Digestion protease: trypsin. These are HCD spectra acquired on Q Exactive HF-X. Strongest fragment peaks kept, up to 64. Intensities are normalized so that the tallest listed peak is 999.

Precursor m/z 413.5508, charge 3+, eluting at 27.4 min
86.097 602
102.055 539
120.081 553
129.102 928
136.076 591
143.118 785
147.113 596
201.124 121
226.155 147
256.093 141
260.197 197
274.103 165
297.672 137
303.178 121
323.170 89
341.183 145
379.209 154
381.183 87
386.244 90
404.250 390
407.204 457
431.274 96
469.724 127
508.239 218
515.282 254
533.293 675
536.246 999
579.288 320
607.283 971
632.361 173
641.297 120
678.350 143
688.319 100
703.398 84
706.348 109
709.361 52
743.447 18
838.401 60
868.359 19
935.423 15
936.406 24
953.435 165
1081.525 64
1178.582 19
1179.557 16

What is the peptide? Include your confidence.
RSYEAVEGSIK 99%

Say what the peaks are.
86.097 immonium L/I
102.055 immonium E
129.102 y1-H2O
136.076 immonium Y
147.113 y1
201.124 int. SI
256.093 int. EGS-H2O
260.197 y2
274.103 int. EGS
379.209 a3
386.244 y4-H2O
404.250 y4
407.204 b3
515.282 y5-H2O
533.293 y5
536.246 b4
579.288 a5
607.283 b5
632.361 y6
703.398 y7
706.348 b6
Probable co-eluting peptide: AVVVCPKDEDYKQR, 4+, precursor 413.21. Ions: y2 303.178, y3 431.274, y5 709.361, y6 838.401, y7 953.435, y8 1081.525, y9 1178.582